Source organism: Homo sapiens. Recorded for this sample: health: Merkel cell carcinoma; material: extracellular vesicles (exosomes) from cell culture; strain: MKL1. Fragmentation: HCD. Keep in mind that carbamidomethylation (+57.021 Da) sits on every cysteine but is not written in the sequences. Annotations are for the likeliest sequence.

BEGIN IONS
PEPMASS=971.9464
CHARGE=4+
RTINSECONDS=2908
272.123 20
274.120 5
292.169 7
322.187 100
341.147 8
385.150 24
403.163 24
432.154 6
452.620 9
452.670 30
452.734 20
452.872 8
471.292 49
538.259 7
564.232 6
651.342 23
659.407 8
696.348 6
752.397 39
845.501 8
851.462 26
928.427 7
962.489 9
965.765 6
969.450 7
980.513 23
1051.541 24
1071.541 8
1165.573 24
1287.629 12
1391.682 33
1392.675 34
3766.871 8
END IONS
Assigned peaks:
- 322.19: y2
- 752.40: y6
- 1392.68: y12 M+1
- 1391.68: y12
- 851.46: y7
- 1165.57: y10
- 1051.54: y9
- 651.34: y5
- 980.51: y8
- 272.12: int VGD
- 962.49: y8-H2O
- 341.15: int PEN
- 538.26: y4
- 696.35: y12^2+
- 432.15: int GDVC
Best match: (carb)-GVGDVCQDDFDADKVVDKIDVCPENAEVTLTDFR
Conf.: strong
Other candidates: none close
Intensity explained: 61%
Source protein: Cartilage oligomeric matrix protein (COMP, P49747)
Species: Homo sapiens